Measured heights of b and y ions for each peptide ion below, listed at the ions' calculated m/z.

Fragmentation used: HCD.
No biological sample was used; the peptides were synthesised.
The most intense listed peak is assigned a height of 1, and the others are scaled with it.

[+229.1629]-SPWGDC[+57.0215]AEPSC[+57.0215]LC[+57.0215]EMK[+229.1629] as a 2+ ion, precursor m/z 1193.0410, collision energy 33
317.202: 0.607 b1
376.276: 0.393 y1
507.316: 0.286 y2
600.334: 0.143 b3
636.359: 0.107 y3
657.356: 0.107 b4
772.383: 0.607 b5
796.389: 0.250 y4
909.474: 0.107 y5
932.413: 0.071 b6
1003.451: 0.143 b7
1034.943: 0.286 y15(2+)
1069.504: 0.107 y6
1132.493: 0.607 b8
1156.536: 0.071 y7
1253.589: 1.000 y8
1382.632: 0.107 y9
1453.669: 0.071 y10
1613.699: 0.179 y11

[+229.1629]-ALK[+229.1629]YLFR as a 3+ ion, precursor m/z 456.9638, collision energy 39
175.119: 1.000 y1
301.207: 0.190 b1
322.187: 0.090 y2
386.278: 0.660 b3(2+)
414.291: 0.090 b2
435.271: 0.060 y3
467.810: 0.990 b4(2+)
478.300: 0.080 y5(2+)
524.352: 0.590 b5(2+)
534.842: 0.130 y6(2+)
597.886: 0.210 b6(2+)

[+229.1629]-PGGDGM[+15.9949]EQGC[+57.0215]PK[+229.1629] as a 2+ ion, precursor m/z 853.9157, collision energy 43
376.276: 0.120 y1
384.244: 0.110 b2
441.266: 0.070 b3
473.328: 1.000 y2
556.293: 0.580 b4
613.314: 0.120 b5
633.359: 0.090 y3
690.381: 0.190 y4
818.439: 0.070 y5
947.482: 0.050 y6

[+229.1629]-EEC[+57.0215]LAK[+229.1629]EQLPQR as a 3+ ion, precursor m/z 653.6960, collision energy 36
175.119: 0.790 y1
359.213: 0.263 b1
400.230: 0.526 y3
488.255: 0.211 b2
513.314: 0.158 y4
564.340: 0.105 y7(2+)
595.336: 0.316 b6(2+)
599.859: 0.105 y8(2+)
641.373: 0.263 y5
648.286: 0.105 b3
656.401: 0.053 y9(2+)
659.857: 0.421 b7(2+)
723.887: 1.000 b8(2+)
736.416: 0.158 y10(2+)
761.370: 0.158 b4
770.416: 0.105 y6
780.429: 0.631 b9(2+)
800.938: 0.263 y11(2+)
832.407: 0.105 b5
892.984: 0.368 b11(2+)

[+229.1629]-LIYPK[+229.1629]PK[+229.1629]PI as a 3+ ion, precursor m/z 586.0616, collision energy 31
229.155: 0.110 y2
343.254: 0.400 b1
456.338: 0.300 b2
537.360: 1.000 b5(2+)
569.392: 0.890 y6(2+)
585.886: 0.730 b6(2+)
619.402: 0.280 b3
650.923: 0.480 y7(2+)
683.465: 0.410 y4
707.465: 0.500 y8(2+)
764.515: 0.380 b7(2+)
1137.776: 0.040 y6

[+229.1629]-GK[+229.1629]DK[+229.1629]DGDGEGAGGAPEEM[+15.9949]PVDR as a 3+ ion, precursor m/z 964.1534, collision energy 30
175.119: 0.330 y1
290.146: 0.020 y2
380.242: 0.100 b3(2+)
486.267: 0.100 y4
558.871: 0.050 b4(2+)
616.384: 0.780 b5(2+)
633.302: 0.060 y5
644.895: 0.020 b6(2+)
702.409: 1.000 b7(2+)
730.919: 0.040 b8(2+)
759.477: 0.230 b3
762.345: 0.040 y6
795.441: 0.170 b9(2+)
823.951: 0.080 b10(2+)
859.470: 0.130 b11(2+)
887.981: 0.030 b12(2+)
916.491: 0.110 b13(2+)
952.010: 0.280 b14(2+)
988.440: 0.080 y8
1065.057: 0.090 b16(2+)
1066.492: 0.080 y19(2+)
1129.579: 0.220 b17(2+)
1173.521: 0.030 y11
1203.097: 0.040 b18(2+)
1301.579: 0.050 y13
1358.671: 0.130 b21(2+)
1403.810: 0.040 b7
1487.643: 0.180 y15
1659.692: 0.090 y17

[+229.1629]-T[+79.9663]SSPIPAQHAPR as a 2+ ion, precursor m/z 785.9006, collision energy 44
175.119: 0.620 y1
272.172: 0.570 y2
343.209: 0.300 y3
388.712: 0.120 y7(2+)
411.184: 0.180 b1
480.268: 0.350 y4
608.326: 0.110 y5
776.416: 1.000 y7
795.385: 0.140 b5
889.500: 0.120 y8
986.553: 0.610 y9
1073.585: 0.200 y10
1160.617: 0.290 y11

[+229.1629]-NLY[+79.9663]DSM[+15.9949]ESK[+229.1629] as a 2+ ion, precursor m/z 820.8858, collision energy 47
344.213: 1.000 b1
376.276: 0.310 y1
457.297: 0.360 b2
463.308: 0.310 y2
592.350: 0.160 y3
700.327: 0.110 b3
815.354: 0.210 b4
902.386: 0.040 b5

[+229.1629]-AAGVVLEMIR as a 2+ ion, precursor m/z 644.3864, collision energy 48
175.119: 0.800 y1
288.203: 0.110 y2
301.207: 0.340 b1
372.244: 0.180 b2
419.243: 0.310 y3
429.266: 0.550 b3
528.334: 1.000 b4
548.286: 0.050 y4
627.403: 0.890 b5
661.370: 0.070 y5
740.487: 0.270 b6
760.439: 0.050 y6
869.529: 0.190 b7
916.528: 0.060 y8
987.566: 0.070 y9

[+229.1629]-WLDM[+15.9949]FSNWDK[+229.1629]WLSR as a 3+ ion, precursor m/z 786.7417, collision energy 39
175.119: 0.350 y1
262.151: 0.100 y2
375.235: 0.080 y3
416.250: 0.350 b1
459.790: 1.000 y5(2+)
517.303: 0.050 y6(2+)
529.334: 0.170 b2
561.314: 0.090 y4
610.343: 0.090 y7(2+)
644.361: 0.600 b3
667.364: 0.090 y8(2+)
710.880: 0.090 y9(2+)
784.415: 0.100 y10(2+)
791.396: 0.050 b4
857.932: 0.040 y11(2+)
899.455: 0.030 b10(2+)
915.446: 0.020 y12(2+)
918.572: 0.090 y5
1092.553: 0.020 b13(2+)
1333.721: 0.020 y8
1420.753: 0.020 y9

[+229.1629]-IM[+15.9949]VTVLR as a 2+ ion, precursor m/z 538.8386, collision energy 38
175.119: 1.000 y1
288.203: 0.050 y2
343.254: 0.360 b1
387.271: 0.050 y3
488.319: 0.040 y4
490.290: 0.080 b2
587.388: 0.070 y5
589.358: 0.050 b3
690.406: 0.160 b4
734.423: 0.060 y6
789.474: 0.140 b5
902.558: 0.040 b6

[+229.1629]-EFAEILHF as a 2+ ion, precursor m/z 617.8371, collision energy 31
303.145: 0.450 y2
359.213: 0.030 b1
416.229: 0.050 y3
506.281: 0.030 b2
529.313: 0.010 y4
535.298: 0.150 b7(2+)
577.318: 0.060 b3
706.361: 0.570 b4
819.445: 0.820 b5
876.461: 0.010 y7
932.529: 1.000 b6